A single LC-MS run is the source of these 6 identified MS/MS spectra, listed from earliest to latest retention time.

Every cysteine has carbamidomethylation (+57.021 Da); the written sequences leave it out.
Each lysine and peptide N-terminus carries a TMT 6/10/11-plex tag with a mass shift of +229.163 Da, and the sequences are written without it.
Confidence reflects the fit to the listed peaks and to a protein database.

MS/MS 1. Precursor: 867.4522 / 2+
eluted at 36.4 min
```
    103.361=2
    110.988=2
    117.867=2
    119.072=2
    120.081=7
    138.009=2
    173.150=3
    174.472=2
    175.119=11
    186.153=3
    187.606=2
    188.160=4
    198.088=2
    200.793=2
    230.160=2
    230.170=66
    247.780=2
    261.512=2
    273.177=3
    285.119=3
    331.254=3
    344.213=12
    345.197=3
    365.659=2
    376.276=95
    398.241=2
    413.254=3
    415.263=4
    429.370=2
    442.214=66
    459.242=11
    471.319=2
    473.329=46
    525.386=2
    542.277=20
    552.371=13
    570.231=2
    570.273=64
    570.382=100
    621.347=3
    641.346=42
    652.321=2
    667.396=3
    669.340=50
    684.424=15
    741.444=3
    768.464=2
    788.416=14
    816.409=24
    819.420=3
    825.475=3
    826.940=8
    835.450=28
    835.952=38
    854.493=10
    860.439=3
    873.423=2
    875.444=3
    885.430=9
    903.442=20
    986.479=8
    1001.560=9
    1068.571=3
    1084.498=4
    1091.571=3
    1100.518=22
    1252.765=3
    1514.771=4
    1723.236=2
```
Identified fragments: 570.382: y3, 376.276: y1, 442.214: b2, 230.170: whole tag, 570.273: b3, 669.340: b4, 473.329: y2, 641.346: a4, 835.952: parent-CH4SO 2+ M+1, 835.450: parent-CH4SO 2+, 816.409: b5, 1100.518: b8-CH4SO, 903.442: b6, 542.277: a3, 684.424: y4, 788.416: a5, 552.371: y3-H2O, 854.493: y6-CH4SO, 885.430: b6-H2O, 1001.560: y7-CH4SO, 986.479: b7-CH4SO, 120.081: immonium F, 875.444: a6, 345.197: b1, 667.396: y4-NH3
Leading candidate: DD(-h2o)QVFSM(ox)NPPK (confidence 85%)
Modifications: dehydration on D2 and oxidation on M7
Matched intensity: 84%

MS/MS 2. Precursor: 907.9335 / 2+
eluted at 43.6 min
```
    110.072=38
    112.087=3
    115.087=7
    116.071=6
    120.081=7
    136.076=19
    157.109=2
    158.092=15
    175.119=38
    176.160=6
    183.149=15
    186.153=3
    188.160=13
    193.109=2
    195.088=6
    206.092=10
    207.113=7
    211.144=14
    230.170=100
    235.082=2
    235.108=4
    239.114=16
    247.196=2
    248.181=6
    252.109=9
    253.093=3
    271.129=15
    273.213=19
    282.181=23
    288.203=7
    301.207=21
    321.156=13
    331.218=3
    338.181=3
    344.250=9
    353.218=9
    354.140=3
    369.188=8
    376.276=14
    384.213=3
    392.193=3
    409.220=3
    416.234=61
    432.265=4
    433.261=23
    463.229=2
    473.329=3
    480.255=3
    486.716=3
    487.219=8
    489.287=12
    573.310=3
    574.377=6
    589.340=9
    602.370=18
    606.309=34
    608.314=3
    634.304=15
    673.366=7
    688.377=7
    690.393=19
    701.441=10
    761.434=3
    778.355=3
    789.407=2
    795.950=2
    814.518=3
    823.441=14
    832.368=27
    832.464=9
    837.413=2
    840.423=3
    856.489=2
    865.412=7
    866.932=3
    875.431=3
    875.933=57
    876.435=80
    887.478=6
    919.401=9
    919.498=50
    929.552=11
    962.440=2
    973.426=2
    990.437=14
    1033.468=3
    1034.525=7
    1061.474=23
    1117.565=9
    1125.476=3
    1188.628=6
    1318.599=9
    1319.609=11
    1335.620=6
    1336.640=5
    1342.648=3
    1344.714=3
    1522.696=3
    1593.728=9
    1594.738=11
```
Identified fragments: 230.170: whole tag, 876.435: parent-CH4SO 2+ M+1, 416.234: b2, 875.933: parent-CH4SO 2+, 919.498: y9, 175.119: y1, 606.309: a3, 832.368: b5-CH4SO, 1061.474: b8-CH4SO, 282.181: int APL, 301.207: b1, 273.213: a1, 690.393: y6, 136.076: immonium Y, 634.304: b3, 158.092: y1-NH3, 990.437: b7-CH4SO, 321.156: y2-NH3, 353.218: int AAPL, 1117.565: y11-CH4SO, 919.401: b6-CH4SO, 832.464: y8, 673.366: y6-NH3, 1034.525: y10, 1335.620: b10, 1125.476: b8, 112.087: immonium R-NH3, 338.181: y2, 480.255: y4, 1342.648: b11-CH4SO, 392.193: y3-NH3, 409.220: y3, 761.434: y7, 157.109: y1-H2O, 463.229: y4-NH3
Leading candidate: ADW(diox)M(ox)DSAAPLAAYR (confidence 90%)
Modifications: dioxidation on W3 and oxidation on M4
Matched intensity: 60%

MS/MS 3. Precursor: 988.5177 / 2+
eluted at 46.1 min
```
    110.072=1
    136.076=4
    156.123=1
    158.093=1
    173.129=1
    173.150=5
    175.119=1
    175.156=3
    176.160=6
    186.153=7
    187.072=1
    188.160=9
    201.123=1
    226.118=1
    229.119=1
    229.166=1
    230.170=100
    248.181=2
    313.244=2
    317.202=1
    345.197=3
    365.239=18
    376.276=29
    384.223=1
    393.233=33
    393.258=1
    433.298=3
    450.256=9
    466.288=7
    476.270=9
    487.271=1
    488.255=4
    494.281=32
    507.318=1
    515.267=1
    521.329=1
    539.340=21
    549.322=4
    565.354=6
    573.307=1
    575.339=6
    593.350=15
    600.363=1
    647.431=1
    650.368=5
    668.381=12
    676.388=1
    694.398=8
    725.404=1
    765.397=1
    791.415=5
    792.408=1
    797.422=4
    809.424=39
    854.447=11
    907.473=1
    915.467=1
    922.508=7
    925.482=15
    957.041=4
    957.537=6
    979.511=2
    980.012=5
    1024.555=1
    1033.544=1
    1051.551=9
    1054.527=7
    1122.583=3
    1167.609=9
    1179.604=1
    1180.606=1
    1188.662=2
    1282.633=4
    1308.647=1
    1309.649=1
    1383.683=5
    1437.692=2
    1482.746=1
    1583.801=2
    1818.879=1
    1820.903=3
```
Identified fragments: 230.170: whole tag, 809.424: b5, 393.233: b1, 494.281: b2, 376.276: y1, 539.340: y2, 365.239: a1, 593.350: b3, 925.482: y6, 668.381: y3, 854.447: y5, 1167.609: y8, 1051.551: b7, 476.270: b2-H2O, 694.398: b4, 466.288: a2, 1054.527: y7, 922.508: b6, 565.354: a3, 575.339: b3-H2O, 1383.683: y10, 650.368: y3-H2O, 980.012: parent-H2O 2+ M+1, 791.415: b5-H2O, 1282.633: y9, 136.076: immonium Y, 797.422: y4, 1122.583: b8, 1583.801: y12, 979.511: parent-H2O 2+, 1437.692: b11, 201.123: int TV, 1482.746: y11, 1309.649: b10 M+1, 1308.647: b10, 521.329: y2-H2O, 173.129: int TV-CO, 1180.606: b9 M+1, 187.072: int GE, 1179.604: b9, 676.388: b4-H2O, 792.408: y12 2+, 1033.544: b7-H2O, 229.119: int DL, 907.473: y6-H2O
Leading candidate: YTVTDLQ(deam)AGEEYK (confidence 99%)
Modifications: deamidation on Q7
Matched intensity: 82%

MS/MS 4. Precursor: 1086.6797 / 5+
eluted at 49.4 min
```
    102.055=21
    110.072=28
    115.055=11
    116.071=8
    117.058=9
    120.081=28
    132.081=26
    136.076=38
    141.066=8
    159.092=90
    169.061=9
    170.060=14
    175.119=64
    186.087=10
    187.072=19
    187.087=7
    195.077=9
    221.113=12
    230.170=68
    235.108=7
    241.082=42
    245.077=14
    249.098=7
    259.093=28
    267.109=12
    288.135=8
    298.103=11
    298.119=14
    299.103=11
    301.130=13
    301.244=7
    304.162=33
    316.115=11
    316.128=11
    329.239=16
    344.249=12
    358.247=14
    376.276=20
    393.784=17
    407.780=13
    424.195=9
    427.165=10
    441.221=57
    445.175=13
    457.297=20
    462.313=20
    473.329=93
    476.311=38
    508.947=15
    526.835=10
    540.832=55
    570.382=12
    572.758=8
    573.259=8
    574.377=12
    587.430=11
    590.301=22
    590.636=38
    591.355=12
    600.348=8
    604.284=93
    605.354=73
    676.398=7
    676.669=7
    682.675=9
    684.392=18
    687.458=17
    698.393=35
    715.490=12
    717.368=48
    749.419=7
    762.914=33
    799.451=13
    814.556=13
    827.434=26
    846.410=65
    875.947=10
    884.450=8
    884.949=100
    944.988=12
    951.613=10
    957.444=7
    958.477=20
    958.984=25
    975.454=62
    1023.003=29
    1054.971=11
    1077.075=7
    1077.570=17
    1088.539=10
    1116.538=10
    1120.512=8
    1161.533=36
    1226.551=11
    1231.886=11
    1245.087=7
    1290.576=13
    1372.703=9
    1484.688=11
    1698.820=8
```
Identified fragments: 884.949: b10 2+, 604.284: y4, 159.092: immonium W, 605.354: b6 2+, 230.170: whole tag, 846.410: y6, 175.119: y1, 975.454: y7, 441.221: y3, 540.832: b5 2+, 717.368: y5, 241.082: int EE-H2O, 476.311: b4 2+, 590.636: b10 3+ M+1, 136.076: immonium Y, 1161.533: y8, 698.393: b7 2+, 304.162: y2, 762.914: b8 2+, 1023.003: b12 2+, 110.072: immonium H, 259.093: int EE, 120.081: immonium F, 827.434: b9 2+, 958.984: b11 2+ M+1, 590.301: b10 3+, 102.055: immonium E, 958.477: b11 2+, 187.072: int EG, 508.947: b8 3+, 298.119: int EW-H2O, 358.247: b2 2+, 245.077: int ED, 407.780: b3 2+, 814.556: b3, 301.130: int YH, 1290.576: y9, 445.175: int EEW, 267.109: int HE, 221.113: y3 2+, 715.490: b2, 316.128: int EW, 316.115: int EEG, 298.103: int EEG-H2O, 587.430: b1, 186.087: int GQ, 875.947: b10-H2O 2+, 951.613: b4, 169.061: int EG-H2O, 424.195: y3-NH3, 573.259: y8-NH3 2+ M+1, 572.758: y8-NH3 2+, 288.135: int EW-CO, 957.444: y7-H2O, 249.098: int HE-H2O
Leading candidate: KQVHEEWEEDFEEGQEYYEREEGYDEGEEEWEEIYHER selected as M+3 (confidence 98%)
Modifications: only the fixed ones
Matched intensity: 73%

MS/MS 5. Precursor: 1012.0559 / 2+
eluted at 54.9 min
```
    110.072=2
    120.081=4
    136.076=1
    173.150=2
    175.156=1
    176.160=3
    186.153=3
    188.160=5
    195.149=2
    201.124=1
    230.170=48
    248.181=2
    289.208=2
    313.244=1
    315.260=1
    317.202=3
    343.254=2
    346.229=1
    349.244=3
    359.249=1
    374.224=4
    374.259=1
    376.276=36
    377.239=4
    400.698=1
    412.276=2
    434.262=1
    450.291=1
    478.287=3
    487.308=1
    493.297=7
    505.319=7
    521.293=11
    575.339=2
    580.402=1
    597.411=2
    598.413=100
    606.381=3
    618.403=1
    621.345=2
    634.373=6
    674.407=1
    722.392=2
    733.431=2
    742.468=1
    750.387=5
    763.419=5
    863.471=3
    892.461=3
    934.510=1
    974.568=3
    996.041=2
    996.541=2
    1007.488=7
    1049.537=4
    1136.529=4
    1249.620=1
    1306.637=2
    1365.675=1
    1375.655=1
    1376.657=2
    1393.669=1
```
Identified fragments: 230.170: whole tag, 376.276: y1, 505.319: y2, 750.387: b4, 377.239: b1, 1049.537: b7, 120.081: immonium F, 478.287: b2, 349.244: a1, 974.568: y6, 863.471: b5, 621.345: b3, 733.431: y4, 722.392: a4, 487.308: y2-H2O, 934.510: b6, 450.291: a2, 359.249: y1-NH3
Leading candidate: FTE(me)ELADLQVEEK (confidence 85%)
Modifications: methylation on E3
Matched intensity: 38%

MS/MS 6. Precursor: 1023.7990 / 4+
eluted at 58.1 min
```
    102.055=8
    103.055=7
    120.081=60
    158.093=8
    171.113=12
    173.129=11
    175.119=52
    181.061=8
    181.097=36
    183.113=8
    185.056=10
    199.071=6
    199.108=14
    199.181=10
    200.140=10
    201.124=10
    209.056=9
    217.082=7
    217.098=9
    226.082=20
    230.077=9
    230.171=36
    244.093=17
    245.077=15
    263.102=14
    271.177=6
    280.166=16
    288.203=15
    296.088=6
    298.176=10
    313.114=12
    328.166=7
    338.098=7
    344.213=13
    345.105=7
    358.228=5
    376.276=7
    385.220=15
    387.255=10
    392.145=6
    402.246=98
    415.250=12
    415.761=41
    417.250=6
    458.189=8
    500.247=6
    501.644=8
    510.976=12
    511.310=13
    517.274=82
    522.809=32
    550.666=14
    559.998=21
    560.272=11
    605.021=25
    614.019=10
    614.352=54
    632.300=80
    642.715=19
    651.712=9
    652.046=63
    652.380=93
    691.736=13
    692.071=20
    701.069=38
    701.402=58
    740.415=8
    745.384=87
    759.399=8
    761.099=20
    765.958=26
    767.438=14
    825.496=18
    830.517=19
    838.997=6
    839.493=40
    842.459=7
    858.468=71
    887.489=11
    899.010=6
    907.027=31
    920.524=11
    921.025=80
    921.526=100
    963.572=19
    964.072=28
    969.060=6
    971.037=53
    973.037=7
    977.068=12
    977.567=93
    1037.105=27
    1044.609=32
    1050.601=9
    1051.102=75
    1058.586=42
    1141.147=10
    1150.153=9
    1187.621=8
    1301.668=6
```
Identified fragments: 921.526: b9 2+ M+1, 402.246: y3, 652.380: b10 3+ M+1, 977.567: b10 2+, 745.384: y6, 517.274: y4, 921.025: b9 2+, 632.300: y5, 1051.102: b11 2+, 858.468: y7, 652.046: b10 3+, 120.081: immonium F, 701.402: int VDKE, 614.352: b9 3+, 175.119: y1, 1058.586: y9, 415.761: b3 2+, 839.493: b8 2+, 701.069: b11 3+, 230.171: whole tag, 181.097: int PT-H2O, 522.809: b5 2+, 1044.609: b5, 765.958: b7 2+, 559.998: b8 3+, 226.082: int EN-H2O, 830.517: b3, 244.093: int EN, 280.166: int PTV-H2O, 385.220: y3-NH3, 245.077: int DE, 288.203: y2, 199.108: int PT, 263.102: int FD, 511.310: b7 3+ M+1, 171.113: int PT-CO, 510.976: b7 3+, 173.129: int TV-CO, 887.489: b16 3+, 560.272: int PTVFD, 1141.147: b13-H2O 2+, 201.124: int TV, 298.176: int PTV, 1150.153: b13 2+, 230.077: int DN, 183.113: int TV-H2O, 158.093: y1-NH3, 1187.621: y10, 458.189: int LDDN, 102.055: immonium E, 345.105: int DDN, 217.082: int ES, 969.060: b10-NH3 2+, 1301.668: y11, 271.177: y2-NH3, 392.145: int FDE, 199.071: int ES-H2O, 500.247: y4-NH3, 358.228: b1
Leading candidate: QKDVDKEFYLFPTVFDENESLLLDDNIR selected as M+2 (confidence 99%)
Modifications: only the fixed ones
Matched intensity: 77%

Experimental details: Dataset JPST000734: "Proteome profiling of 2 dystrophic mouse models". The sample was obtained from Mus musculus. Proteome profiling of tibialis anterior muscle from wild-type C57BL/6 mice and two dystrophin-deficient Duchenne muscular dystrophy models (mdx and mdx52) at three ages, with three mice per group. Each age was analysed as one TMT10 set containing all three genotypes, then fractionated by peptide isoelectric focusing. Sample conditions: strain: C57BL/6 background; material: tibialis anterior muscle; health: mixed: healthy and Duchenne muscular dystrophy models; time: 80 weeks of age; multiplexed genotypes: wild type, mdx, mdx52 (3 mice each); fraction: IEF fraction 22. The peptides result from digestion with trypsin. Acquisition details: instrument Q Exactive, fragmentation HCD.